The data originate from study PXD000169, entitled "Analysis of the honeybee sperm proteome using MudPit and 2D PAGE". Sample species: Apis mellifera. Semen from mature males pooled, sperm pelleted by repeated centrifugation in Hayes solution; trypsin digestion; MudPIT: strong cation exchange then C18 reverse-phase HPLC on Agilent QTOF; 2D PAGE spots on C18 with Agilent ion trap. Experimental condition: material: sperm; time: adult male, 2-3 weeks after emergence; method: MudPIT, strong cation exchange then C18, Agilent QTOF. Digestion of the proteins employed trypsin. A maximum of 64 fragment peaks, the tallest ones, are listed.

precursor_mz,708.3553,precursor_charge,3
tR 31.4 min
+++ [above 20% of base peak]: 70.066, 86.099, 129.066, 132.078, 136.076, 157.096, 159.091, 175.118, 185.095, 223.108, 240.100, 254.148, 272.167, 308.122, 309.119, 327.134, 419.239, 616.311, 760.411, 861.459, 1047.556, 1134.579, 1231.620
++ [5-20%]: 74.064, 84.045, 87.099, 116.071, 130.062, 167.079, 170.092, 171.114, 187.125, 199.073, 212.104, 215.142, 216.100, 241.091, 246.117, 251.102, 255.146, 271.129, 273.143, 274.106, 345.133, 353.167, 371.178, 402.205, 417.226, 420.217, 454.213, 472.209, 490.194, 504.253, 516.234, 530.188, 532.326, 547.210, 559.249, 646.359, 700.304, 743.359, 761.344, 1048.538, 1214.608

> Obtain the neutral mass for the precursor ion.
2122.044 Da, where the mass equals 3 times (m/z − 1.00728).

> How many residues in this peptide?
The peptide is 18 residues long.

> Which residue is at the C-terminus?
The residue is arginine (R).

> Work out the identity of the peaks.
P immonium at 70.066; E-H2O immonium at 84.045; L/I immonium at 86.099; Y immonium at 136.076; int(PS-CO) at 157.096; W immonium at 159.091; int(PS-H2O) at 167.079; int(GL) at 171.114; y(1) at 175.118; int(PS) at 185.095; int(LT) at 215.142; int(QS) at 216.100; int(SY-CO) at 223.108; b(2)-H2O at 240.100; int(SY) at 251.102; y(2)-NH3 at 255.146; y(2) at 272.167; int(SYG) at 308.122; b(3)-H2O at 327.134; b(3) at 345.133; y(3)-NH3 at 402.205; y(3) at 419.239; b(4)-H2O at 490.194; y(4) at 532.326; b(5)-H2O at 547.210; y(10)²⁺ at 616.311; y(5) at 646.359; int(PSWTNN) at 700.304; y(6) at 760.411; b(7)-H2O at 761.344; y(7) at 861.459; y(8) at 1047.556; y(9) at 1134.579; y(10)-NH3 at 1214.608; y(10) at 1231.620

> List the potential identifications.
EQSYGLTLPSWTNNIFPR (near certain, 99%)

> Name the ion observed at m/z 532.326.
The ion y(4) gives the peak at m/z 532.326; it corresponds to the last 4 residues (IFPR), charge 1+.